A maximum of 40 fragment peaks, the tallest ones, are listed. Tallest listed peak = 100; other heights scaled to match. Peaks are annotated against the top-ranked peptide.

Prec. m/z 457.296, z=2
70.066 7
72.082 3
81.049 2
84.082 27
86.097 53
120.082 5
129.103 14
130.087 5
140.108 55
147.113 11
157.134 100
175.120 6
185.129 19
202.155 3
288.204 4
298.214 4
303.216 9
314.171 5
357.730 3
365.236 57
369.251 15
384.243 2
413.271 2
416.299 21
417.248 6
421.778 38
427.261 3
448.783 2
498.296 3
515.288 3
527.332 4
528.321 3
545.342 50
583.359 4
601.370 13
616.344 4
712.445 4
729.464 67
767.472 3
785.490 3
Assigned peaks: 147.113 y1 +K; 303.216 y2 +R; 416.299 y3 +I; 545.342 y4 +E; 729.464 y5 +K[+56.0262]; 365.236 y5++; 421.778 y6++ +L; 185.129 b2 +AL; 369.251 b3 +K[+56.0262]; 498.296 b4 +E; 767.472 b6 +IR; 384.243 b6++; 129.103 y1-H2O; 130.087 y1-NH3; 527.332 y4-H2O; 528.321 y4-NH3; 157.134 a2; 448.783 parent-NH3++; 298.214 internal LK[+56.0262]; 314.171 internal K[+56.0262]E; 583.359 internal K[+56.0262]EIR; 84.082 immonium K-NH3; 86.097 immonium L/I
Proposed peptide: ALK[+56.0262]EIRK
How sure: 0.90
Mods: propionylation on K3 | Elemental formula: C41H76N12O11 | Calculated mass: 912.5757 Da | Matched intensity: 80% | Bond coverage: 6 of 6 | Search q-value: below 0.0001 | Protein match: Large ribosomal subunit protein eL31 (RPL31, P62899) | Position in protein: 45-51 | Protein's organism: Homo sapiens | Stretches of unproven order: none

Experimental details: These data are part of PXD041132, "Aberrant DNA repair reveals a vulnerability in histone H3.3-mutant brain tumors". Sample origin: Homo sapiens. Sample details: strain: U2OS; material: cells (histone gel bands from total extract). The proteins underwent trypsin digestion. MS instrument: Q Exactive HF | fragmentation: HCD.